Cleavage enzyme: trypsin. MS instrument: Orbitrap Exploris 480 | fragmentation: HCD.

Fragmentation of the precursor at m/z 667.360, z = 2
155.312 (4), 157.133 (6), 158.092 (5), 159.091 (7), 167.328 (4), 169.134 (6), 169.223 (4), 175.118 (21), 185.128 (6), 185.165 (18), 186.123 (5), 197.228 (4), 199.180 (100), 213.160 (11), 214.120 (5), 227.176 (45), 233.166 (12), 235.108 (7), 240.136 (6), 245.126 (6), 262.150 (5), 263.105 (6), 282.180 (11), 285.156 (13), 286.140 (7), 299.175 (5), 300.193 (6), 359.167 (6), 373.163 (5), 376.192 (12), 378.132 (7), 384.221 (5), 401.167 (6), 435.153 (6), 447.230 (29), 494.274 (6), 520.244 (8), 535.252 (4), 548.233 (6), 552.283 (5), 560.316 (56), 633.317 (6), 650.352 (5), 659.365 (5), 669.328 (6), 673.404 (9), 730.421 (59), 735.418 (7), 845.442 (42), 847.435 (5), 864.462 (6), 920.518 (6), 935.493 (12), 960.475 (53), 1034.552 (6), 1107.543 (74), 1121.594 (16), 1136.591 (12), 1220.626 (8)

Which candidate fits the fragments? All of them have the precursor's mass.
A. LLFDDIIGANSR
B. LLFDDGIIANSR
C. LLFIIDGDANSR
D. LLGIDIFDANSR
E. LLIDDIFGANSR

Candidate B, LLFDDGIIANSR.

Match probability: 99%
What each peak is: internal-IA-28 (157.133) | y1-17 (158.092) | y1 (175.118) | internal-IA (185.128) | a2 (199.180) | b2 (227.176) | internal-FD-28 (235.108) | y2-17 (245.126) | y2 (262.150) | internal-FD (263.105) | internal-DGI (286.140) | y3-17 (359.167) | y3 (376.192) | internal-FDD (378.132) | internal-DDGI (401.167) | internal-FDDG (435.153) | y4 (447.230) | y5 (560.316) | y6 (673.404) | y7 (730.421) | y8 (845.442) | y9 (960.475) | y10 (1107.543) | y11 (1220.626)
Another precursor seems to contribute: VLSVAELQGYVR (2+), giving b2 (213.160) | b3 (300.193) | y4 (494.274) | y6 (735.418) | y7 (864.462) | y8 (935.493) | y10 (1121.594)